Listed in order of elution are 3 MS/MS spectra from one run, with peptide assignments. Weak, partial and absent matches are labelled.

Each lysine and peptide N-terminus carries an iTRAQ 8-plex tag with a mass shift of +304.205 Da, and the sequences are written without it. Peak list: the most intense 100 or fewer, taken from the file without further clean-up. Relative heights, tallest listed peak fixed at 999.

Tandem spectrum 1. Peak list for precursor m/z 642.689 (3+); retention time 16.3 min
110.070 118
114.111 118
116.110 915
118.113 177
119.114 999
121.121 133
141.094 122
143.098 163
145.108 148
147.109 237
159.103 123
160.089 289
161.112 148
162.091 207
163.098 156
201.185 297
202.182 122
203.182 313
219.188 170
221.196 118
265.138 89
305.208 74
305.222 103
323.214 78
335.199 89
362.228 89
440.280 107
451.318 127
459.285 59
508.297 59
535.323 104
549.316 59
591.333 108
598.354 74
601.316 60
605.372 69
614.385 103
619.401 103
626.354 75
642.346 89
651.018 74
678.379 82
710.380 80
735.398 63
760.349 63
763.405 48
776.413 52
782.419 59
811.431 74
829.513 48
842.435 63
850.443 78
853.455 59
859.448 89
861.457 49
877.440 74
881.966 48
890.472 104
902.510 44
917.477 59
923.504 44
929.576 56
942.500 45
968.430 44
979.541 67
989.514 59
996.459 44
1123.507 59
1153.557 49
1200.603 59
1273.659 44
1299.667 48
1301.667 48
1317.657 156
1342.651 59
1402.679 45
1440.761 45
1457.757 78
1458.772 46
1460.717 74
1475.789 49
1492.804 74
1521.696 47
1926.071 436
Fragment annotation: -
Best match: unknown
Observed mass: 1925.045 Da

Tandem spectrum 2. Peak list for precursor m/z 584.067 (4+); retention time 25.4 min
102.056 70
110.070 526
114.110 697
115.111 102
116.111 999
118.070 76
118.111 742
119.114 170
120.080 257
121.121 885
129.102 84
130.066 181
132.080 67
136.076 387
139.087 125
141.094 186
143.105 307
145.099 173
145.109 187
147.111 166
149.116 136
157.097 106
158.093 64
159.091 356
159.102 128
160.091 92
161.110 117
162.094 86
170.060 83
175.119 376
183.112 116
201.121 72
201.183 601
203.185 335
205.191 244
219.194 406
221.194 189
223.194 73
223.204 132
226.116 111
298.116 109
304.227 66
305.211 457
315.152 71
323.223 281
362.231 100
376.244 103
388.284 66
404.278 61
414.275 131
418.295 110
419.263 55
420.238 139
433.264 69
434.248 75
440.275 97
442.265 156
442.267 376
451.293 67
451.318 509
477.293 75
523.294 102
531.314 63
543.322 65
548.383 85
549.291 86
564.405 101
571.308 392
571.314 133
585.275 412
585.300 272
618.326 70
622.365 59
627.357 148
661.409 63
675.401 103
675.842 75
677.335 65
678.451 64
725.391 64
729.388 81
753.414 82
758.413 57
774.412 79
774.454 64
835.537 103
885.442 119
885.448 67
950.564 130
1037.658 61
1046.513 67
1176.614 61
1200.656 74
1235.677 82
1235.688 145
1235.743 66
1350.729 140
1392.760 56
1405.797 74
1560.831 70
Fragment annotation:
mz,ion
175.12,y1
835.54,y4
950.56,y5
1235.69,y8
442.27,b1
571.31,b2
885.45,b4
158.09,y1-NH3
414.28,a1
543.32,a2
729.39,a3
102.06,imm. E
110.07,imm. H
159.09,imm. W
305.21,intact tag
114.11,reporter ion
115.11,reporter ion
116.11,reporter ion
118.11,reporter ion
119.11,reporter ion
121.12,reporter ion
Best match: HEWQVNGLDDIKDR, probability 0.85
PTMs: only the fixed ones | Formula: C88[13C]14H161N29[15N]2O31 | Share of listed intensity explained: 38% | Bonds covered: 7 of 13 | Observed mass: 2332.239 Da

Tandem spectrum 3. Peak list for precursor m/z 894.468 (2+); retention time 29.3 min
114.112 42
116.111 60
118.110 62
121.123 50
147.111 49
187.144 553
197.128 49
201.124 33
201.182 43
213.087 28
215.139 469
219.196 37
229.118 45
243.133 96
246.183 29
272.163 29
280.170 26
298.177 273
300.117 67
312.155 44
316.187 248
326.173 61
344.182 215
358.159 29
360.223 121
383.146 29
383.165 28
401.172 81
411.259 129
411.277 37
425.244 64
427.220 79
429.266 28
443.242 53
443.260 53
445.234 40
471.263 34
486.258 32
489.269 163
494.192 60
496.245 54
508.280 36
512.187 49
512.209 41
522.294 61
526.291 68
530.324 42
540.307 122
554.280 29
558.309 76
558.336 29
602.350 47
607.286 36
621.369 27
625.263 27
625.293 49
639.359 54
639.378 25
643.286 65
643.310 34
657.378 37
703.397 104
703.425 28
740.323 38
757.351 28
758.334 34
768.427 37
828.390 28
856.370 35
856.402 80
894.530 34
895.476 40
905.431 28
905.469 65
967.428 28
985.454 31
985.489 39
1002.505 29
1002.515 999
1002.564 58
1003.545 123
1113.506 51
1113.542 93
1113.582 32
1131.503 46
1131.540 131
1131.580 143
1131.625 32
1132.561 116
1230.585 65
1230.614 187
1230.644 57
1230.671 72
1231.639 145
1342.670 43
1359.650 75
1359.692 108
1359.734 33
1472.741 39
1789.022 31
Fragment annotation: -
Best match: unassigned
Observed mass: 1786.921 Da

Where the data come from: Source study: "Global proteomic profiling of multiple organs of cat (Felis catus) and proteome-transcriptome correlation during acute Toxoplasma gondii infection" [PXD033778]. Biological source: Felis catus. Sample details: time: 7 days post-infection. Peptides were produced with trypsin as the protease. Acquisition was done on TripleTOF 5600.